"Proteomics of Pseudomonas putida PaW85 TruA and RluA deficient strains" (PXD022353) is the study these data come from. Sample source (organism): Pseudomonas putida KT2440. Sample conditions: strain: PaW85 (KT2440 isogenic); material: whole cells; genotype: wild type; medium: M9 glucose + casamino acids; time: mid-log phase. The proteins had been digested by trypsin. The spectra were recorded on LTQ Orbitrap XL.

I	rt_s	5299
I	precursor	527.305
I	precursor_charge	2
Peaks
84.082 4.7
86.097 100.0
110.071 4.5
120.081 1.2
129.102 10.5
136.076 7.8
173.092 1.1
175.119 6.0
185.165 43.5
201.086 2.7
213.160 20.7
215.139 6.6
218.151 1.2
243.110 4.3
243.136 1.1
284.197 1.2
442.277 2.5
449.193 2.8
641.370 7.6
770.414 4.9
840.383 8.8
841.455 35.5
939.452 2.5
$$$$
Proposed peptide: LVAELPQGAR (90%)
Modifications: none | Elemental formula: C46H80N14O14 | Calculated monoisotopic mass: 1052.5978 Da | Protein's organism: Pseudomonas putida | Residues the ladder does not order: L1-V2, L5-A9
Annotated peaks: 86.10 (immonium L/I) | 173.09 (internal AE-CO) | 175.12 (y1) | 185.17 (a2) | 201.09 (internal AE) | 213.16 (b2) | 215.14 (internal EL-CO) | 243.14 (internal EL) | 284.20 (b3) | 641.37 (y6) | 770.41 (y7) | 841.46 (y8)